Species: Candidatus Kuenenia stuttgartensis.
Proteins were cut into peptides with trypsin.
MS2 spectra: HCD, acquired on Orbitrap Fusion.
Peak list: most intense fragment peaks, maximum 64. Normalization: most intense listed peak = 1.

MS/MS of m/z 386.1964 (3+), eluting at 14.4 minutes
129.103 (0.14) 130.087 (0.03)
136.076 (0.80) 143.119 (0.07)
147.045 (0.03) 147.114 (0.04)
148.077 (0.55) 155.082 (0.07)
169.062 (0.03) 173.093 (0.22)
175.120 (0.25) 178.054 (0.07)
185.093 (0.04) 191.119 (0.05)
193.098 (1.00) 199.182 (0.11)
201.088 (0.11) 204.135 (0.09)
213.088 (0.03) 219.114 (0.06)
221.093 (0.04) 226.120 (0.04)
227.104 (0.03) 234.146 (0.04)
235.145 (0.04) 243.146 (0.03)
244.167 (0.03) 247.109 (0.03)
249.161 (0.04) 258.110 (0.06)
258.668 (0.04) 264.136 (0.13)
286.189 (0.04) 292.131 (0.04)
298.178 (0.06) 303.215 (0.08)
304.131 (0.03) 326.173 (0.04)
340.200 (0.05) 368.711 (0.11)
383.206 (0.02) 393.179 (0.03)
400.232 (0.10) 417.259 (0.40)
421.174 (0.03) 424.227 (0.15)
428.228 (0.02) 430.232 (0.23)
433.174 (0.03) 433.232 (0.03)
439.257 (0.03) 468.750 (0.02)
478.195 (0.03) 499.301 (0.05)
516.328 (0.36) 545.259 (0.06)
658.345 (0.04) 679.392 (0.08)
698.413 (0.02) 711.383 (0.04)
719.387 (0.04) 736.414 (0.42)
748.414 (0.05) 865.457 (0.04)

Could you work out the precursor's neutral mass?
That works out to 1155.567 Da: (m/z − 1.00728) × 3.

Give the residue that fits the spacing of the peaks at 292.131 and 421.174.
Peak-to-peak difference 129.043; matches glutamate (E), residue mass 129.043.

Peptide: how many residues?
It contains 9 residues.

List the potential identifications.
[Carbamidomethyl]-YAEGYVNKR
Confidence: 90%

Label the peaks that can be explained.
Imm-Y = 136.08; int. AE-CO = 173.09; y1 = 175.12; a1 = 193.10; int. AE = 201.09; b1 = 221.09; int. NK = 243.15; int. AEG = 258.11; y4 2+ = 258.67; a2 = 264.14; y2-NH3 = 286.19; b2 = 292.13; y2 = 303.22; y5 2+ = 340.20; y6 2+ = 368.71; a3 = 393.18; y3-NH3 = 400.23; y3 = 417.26; b3 = 421.17; y7-H2O 2+ = 424.23; y7 2+ = 433.23; y8 2+ = 468.75; b4 = 478.20; y4-NH3 = 499.30; y4 = 516.33; y5 = 679.39; y6-NH3 = 719.39; y6 = 736.41; y7 = 865.46

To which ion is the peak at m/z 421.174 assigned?
The m/z 421.174 peak is b3, meaning the first 3 residues (YAE), charge 1+.